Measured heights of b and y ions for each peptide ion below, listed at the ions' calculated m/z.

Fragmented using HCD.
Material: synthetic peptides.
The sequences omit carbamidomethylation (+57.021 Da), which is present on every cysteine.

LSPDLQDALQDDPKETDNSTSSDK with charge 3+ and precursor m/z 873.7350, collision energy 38
147.113 [462][y1] 201.123 [519][b2] 262.140 [315][y2] 298.176 [91][b3] 349.172 [450][y3] 436.204 [578][y4] 537.251 [273][y5] 606.273 [232][y11++]
624.284 [265][y6] 654.799 [575][y12++] 738.326 [462][y7] 833.856 [65][y15++] 853.353 [227][y8] 890.398 [84][y16++] 925.916 [129][y17++] 954.401 [480][y9]
983.430 [97][y18++] 1083.444 [612][y10] 1211.539 [184][y11] 1308.591 [999][y12] 1423.618 [110][y13] 1538.645 [76][y14]

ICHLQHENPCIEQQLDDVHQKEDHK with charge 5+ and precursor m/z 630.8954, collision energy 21
147.113 [39][y1] 284.172 [142][y2] 430.522 [78][b10+++] 455.225 [90][y11+++] 468.217 [98][b11+++] 497.911 [65][y12+++] 510.765 [81][y8++] 511.231 [351][b12+++]
516.738 [196][b8++] 540.597 [87][y13+++] 553.917 [208][b13+++] 568.278 [95][y9++] 596.603 [162][b14+++] 625.792 [779][y10++] 634.298 [81][b15+++] 645.279 [921][b10++]
682.334 [999][y11++] 701.821 [701][b11++] 746.363 [748][y12++] 766.343 [690][b12++] 810.392 [403][y13++] 830.372 [226][b13++] 874.914 [104][y14++] 894.401 [216][b14++]

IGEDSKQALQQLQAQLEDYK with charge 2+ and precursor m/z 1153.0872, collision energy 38
147.113 [350][y1] 171.113 [145][b2] 300.155 [92][b3] 310.176 [999][y2] 415.182 [156][b4] 425.203 [435][y3] 502.214 [124][b5] 554.246 [370][y4]
630.309 [212][b6] 656.349 [32][b12++] 667.330 [434][y5] 758.368 [358][b7] 795.388 [188][y6] 829.405 [343][b8] 866.425 [477][y7] 942.489 [214][b9]
994.484 [143][y8] 1070.548 [40][b10] 1107.568 [207][y9] 1198.606 [38][b11] 1235.627 [106][y10] 1311.690 [30][b12] 1363.685 [37][y11] 1476.769 [77][y12]

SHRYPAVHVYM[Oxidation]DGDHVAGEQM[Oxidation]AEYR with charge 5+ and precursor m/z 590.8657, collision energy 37
175.119 [325][y1] 225.098 [94][b2] 321.161 [201][b5++] 338.182 [938][y2] 356.680 [92][b6++] 381.199 [100][b3] 406.214 [58][b7++] 467.225 [526][y3]
474.744 [839][b8++] 524.278 [340][b9++] 538.262 [999][y4] 544.263 [95][b4] 585.266 [625][y10++] 594.599 [456][b15+++] 605.809 [106][b10++] 627.621 [97][b16+++]
651.300 [110][b17+++] 670.308 [207][b18+++] 685.297 [125][y5] 712.353 [201][b6] 713.322 [146][b19+++] 736.841 [64][b12++] 765.351 [49][b13++] 811.421 [668][b7]
822.865 [350][b14++] 891.394 [176][b15++] 948.480 [104][b8] 1047.548 [42][b9]

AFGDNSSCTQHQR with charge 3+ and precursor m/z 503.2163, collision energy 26
175.119 [14][y1] 219.113 [82][b2] 276.134 [13][b3] 303.178 [27][y2] 391.161 [4][b4] 415.190 [5][y6++] 440.236 [23][y3] 458.706 [32][y7++]
502.222 [51][y8++] 559.244 [106][y9++] 568.295 [13][y4] 616.757 [77][y10++] 645.268 [999][y11++] 669.343 [17][y5] 718.802 [88][y12++] 829.373 [19][y6]
916.405 [18][y7] 1003.437 [9][y8]

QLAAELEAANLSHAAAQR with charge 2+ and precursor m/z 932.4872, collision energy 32
175.119 [267][y1] 242.150 [121][b2] 313.187 [298][b3] 374.215 [79][y3] 445.252 [97][y4] 513.267 [102][b5] 516.289 [270][y5] 653.348 [263][y6]
676.357 [75][y13++] 740.380 [455][y7] 776.397 [72][y15++] 811.916 [288][y16++] 853.464 [206][y8] 868.458 [69][y17++] 967.507 [431][y9] 1038.544 [559][y10]
1109.581 [999][y11] 1238.624 [820][y12] 1351.708 [463][y13] 1480.750 [312][y14] 1551.787 [241][y15] 1622.824 [210][y16]

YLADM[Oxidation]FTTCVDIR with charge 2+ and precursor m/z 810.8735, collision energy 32
175.119 [232][y1] 277.155 [432][b2] 288.203 [999][y2] 348.192 [70][b3] 403.230 [145][y3] 463.219 [93][b4] 502.298 [47][y4] 610.254 [33][b5]
662.329 [159][y5] 763.377 [369][y6] 864.424 [594][y7] 1011.493 [554][y8] 1158.528 [147][y9] 1273.555 [162][y10] 1344.592 [211][y11]

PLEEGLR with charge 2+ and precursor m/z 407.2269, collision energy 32
175.119 [376][y1] 211.144 [224][b2] 340.187 [54][b3] 345.224 [206][y3] 474.267 [293][y4] 603.310 [999][y5] 716.394 [819][y6]

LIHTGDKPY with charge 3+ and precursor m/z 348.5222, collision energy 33
182.081 [44][y1] 182.621 [12][b3++] 261.632 [7][y4++] 279.134 [999][y2] 364.234 [52][b3] 407.229 [97][y3] 409.196 [396][y7++] 465.738 [33][y8++]
522.256 [54][y4] 579.277 [104][y5] 637.330 [10][b6] 680.325 [206][y6] 817.384 [21][y7]

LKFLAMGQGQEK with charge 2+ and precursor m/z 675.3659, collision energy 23
147.113 [222][y1] 242.186 [444][b2] 389.182 [46][y7++] 389.255 [237][b3] 461.235 [82][y4] 502.339 [104][b4] 573.376 [65][b5] 589.294 [44][y5]
618.824 [227][y11++] 646.315 [392][y6] 704.416 [140][b6] 777.356 [436][y7] 848.393 [568][y8] 961.477 [416][y9] 1108.546 [999][y10]